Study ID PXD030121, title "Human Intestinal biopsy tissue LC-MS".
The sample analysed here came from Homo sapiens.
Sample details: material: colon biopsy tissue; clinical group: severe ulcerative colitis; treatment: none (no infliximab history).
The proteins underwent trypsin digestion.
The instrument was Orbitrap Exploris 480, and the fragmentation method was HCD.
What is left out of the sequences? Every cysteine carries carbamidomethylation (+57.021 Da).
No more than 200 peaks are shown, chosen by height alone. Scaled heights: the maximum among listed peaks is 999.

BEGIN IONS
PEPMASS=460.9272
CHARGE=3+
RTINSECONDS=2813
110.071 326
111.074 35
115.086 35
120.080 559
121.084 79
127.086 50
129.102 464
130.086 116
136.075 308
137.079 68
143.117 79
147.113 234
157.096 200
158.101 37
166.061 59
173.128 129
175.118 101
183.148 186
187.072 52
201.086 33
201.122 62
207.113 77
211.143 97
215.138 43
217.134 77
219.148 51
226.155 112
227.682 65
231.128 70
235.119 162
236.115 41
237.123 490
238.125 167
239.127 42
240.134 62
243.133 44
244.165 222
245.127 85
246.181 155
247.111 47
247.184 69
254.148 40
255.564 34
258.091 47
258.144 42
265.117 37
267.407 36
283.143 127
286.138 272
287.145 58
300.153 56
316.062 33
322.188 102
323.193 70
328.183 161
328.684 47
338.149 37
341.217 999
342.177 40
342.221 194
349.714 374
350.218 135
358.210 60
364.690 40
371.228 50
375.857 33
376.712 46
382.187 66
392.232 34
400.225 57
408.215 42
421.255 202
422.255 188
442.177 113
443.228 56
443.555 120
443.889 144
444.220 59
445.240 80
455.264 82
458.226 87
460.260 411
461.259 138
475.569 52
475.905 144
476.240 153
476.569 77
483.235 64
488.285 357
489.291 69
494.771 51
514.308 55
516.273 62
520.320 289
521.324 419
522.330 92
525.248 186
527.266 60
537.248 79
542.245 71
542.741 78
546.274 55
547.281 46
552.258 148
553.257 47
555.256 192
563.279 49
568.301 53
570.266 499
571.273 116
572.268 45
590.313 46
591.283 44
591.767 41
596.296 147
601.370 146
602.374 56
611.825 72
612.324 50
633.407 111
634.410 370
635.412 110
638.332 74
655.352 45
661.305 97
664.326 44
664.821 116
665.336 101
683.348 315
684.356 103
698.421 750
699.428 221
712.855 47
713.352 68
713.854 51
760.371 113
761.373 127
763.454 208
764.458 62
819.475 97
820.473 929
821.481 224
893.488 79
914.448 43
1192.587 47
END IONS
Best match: KPPCSLPLFPPK
Chance of being right: 99%
Molecular formula: C66H105N15O15S; Error: -2.7 ppm; Share of listed intensity explained: 37%; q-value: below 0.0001; Taxon: Homo sapiens; Observed mass: 1379.760 Da
Marked peaks:
  120.080 imm(F)
  121.084 imm(F) M+1
  129.102 y1-H2O
  130.086 y1-NH3
  147.113 y1
  226.155 b2
  244.165 y2
  341.217 y3
  342.177 b6^2+
  342.221 y3 M+1
  349.714 y6^2+
  350.218 y6^2+ M+1
  358.210 int. PLF
  442.177 int. PPCS
  455.264 int. PLFP
  483.235 b4
  488.285 y4
  489.291 y4 M+1
  552.258 b5-H2O
  553.257 b5-H2O M+1
  555.256 int. PPCSL
  570.266 b5
  571.273 b5 M+1
  601.370 y5
  602.374 y5 M+1
  655.352 a6
  665.336 b6-H2O
  683.348 b6
  684.356 b6 M+1
  698.421 y6
  699.428 y6 M+1
  893.488 b8
Probably mixed in: VGEIVVFR (2+, m/z 459.77): b2 157.096, y1 175.118, b3 286.138, y2 322.188, y3 421.255, y4 520.320, y5 633.407, y7 819.475